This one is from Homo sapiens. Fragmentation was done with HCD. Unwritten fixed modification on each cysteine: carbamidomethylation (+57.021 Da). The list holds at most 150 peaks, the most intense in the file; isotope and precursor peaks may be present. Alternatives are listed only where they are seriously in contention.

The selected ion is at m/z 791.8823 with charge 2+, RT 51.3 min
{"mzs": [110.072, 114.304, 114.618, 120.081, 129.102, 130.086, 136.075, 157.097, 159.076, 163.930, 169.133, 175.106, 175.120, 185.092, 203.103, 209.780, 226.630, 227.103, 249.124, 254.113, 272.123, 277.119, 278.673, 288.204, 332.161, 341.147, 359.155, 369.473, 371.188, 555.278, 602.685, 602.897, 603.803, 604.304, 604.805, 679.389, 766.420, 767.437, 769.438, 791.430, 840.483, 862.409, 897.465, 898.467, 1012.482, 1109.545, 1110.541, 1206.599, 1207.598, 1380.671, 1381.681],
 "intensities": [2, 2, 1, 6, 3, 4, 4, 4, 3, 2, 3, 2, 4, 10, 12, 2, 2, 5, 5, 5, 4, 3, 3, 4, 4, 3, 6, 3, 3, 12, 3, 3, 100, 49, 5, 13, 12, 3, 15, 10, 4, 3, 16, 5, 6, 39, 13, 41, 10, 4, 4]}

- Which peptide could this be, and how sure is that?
  #1 TTSSPPDMSPFFLR	0.99

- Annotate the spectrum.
  120.081 is imm F, 175.106 is a2, 175.120 is y1, 185.092 is b2-18, 203.103 is b2, 272.123 is b3-18, 288.204 is y2, 332.161 is internal-SPF, 359.155 is b4-18, 555.278 is y9(2+), 603.803 is y10(2+), 604.304 is y10(2+) iso1, 604.805 is y10(2+) iso2, 679.389 is y5, 766.420 is y6, 897.465 is y7, 898.467 is y7 iso1, 1012.482 is y8, 1109.545 is y9, 1110.541 is y9 iso1, 1206.599 is y10, 1207.598 is y10 iso1, 1380.671 is y12, 1381.681 is y12 iso1

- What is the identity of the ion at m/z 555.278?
  m/z 555.278: y9(2+), the last 9 residues (PDMSPFFLR), charge 2+.